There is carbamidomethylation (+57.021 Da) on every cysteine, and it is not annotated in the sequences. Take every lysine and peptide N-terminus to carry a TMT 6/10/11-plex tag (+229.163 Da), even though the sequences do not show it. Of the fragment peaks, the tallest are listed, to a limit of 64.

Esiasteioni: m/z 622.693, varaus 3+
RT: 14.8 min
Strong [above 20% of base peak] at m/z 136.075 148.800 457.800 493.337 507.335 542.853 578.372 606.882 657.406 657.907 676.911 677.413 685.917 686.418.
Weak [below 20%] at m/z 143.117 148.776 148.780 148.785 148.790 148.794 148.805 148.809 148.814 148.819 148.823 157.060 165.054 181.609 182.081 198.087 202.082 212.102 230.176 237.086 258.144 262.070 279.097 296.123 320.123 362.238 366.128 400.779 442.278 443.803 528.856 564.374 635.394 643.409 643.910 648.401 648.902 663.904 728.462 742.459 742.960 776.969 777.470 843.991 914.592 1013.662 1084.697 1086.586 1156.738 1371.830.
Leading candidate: KGGVNVAAGTGISNY (0.99)
Elemental formula: C76[13C]8H138N20[15N]2O25
Share of listed intensity explained: 69%
Bond coverage: 11 of 14
Protein: Pyruvate dehydrogenase E1 component (aceE, P0AFG9)
Position in protein: 46-60
Organism: Escherichia coli
Neutral mass: 1865.057 Da
Peptide ends: one end was not made by the enzyme
Peak identities:
- imm. Y, 136.075
- y1, 182.081
- y2-NH3, 279.097
- y2, 296.123
- y3-NH3, 366.128
- b4++, 400.779
- b5++, 457.800
- b6++, 507.335
- b7++, 542.853
- b8++, 578.372
- b9++, 606.882
- b10-H2O++, 648.401
- b10-H2O++ M+1, 648.902
- b10++, 657.406
- b10++ M+1, 657.907
- b11-H2O++, 676.911
- b11-NH3++, 677.413
- b11++, 685.917
- b11++ M+1, 686.418
- b12++, 742.459
- b12++ M+1, 742.960
- b13-H2O++, 776.969
- b13-NH3++, 777.470
- b5, 914.592
- b6, 1013.662
- b7, 1084.697

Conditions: Species of origin: Escherichia coli. Sample conditions: strain: DH5-alpha; material: cell lysate digest; medium: LB broth. Protease used: trypsin. Recorded with HCD fragmentation (instrument: Orbitrap Fusion).